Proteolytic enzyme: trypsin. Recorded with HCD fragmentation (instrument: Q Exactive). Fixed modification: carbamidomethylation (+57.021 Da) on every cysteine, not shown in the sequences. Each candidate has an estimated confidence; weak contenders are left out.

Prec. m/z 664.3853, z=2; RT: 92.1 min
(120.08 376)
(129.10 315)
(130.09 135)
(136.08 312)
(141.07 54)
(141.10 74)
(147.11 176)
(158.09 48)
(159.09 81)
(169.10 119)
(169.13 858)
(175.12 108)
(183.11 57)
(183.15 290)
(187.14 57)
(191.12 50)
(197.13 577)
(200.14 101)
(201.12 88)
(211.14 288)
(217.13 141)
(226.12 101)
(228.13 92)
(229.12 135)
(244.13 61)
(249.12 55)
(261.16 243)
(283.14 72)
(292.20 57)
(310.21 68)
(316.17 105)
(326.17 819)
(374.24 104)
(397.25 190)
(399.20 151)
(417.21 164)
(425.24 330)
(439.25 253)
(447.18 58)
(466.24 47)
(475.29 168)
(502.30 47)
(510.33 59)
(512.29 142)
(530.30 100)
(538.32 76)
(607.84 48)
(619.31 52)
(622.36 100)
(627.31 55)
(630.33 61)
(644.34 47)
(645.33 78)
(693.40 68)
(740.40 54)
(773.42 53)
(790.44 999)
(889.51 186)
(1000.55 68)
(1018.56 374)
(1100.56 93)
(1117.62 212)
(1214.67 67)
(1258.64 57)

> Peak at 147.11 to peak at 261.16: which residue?
For a gap of 114.05, the match is asparagine (N), with residue mass 114.04.

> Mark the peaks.
y1+ +K at 147.11; y2+ +N at 261.16; y3+ +L at 374.24; y4+ +T at 475.29; y5+ +F at 622.36; y6+ +A at 693.40; y7+ +P at 790.44; y8+ +V at 889.51; y9+ +E at 1018.56; y10+ +V at 1117.62; y11+ +P at 1214.67; y11++ at 607.84; b2+ +IP at 211.14; b3+ +V at 310.21; b4+ +E at 439.25; b5+ +V at 538.32; y1-H2O+ at 129.10; y1-NH3+ at 130.09; y2-NH3+ at 244.13; y7-NH3+ at 773.42; y9-H2O+ at 1000.55; b3-H2O+ at 292.20; a2+ at 183.15; a5+ at 510.33; internal-PA-CO at 141.10; internal-PA at 169.10; internal-PV-CO at 169.13; internal-PV at 197.13; internal-LN-CO at 200.14; internal-VE-CO at 201.12; internal-LN at 228.13; internal-VE at 229.12; internal-FT at 249.12; internal-PAF at 316.17; internal-PVE at 326.17; internal-PAFT at 417.21; internal-PVEV at 425.24; internal-PAFTL at 530.30; internal-PAFTLN at 644.34; imm F at 120.08

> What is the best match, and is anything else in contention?
IPVEVPAFTLNK (high)

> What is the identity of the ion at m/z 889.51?
The annotation at m/z 889.51 is y8+, which stands for the last 8 residues (VPAFTLNK), charge 1+.

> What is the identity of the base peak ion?
The peak at m/z 790.44 comes from y7+, that is, the last 7 residues (PAFTLNK), charge 1+.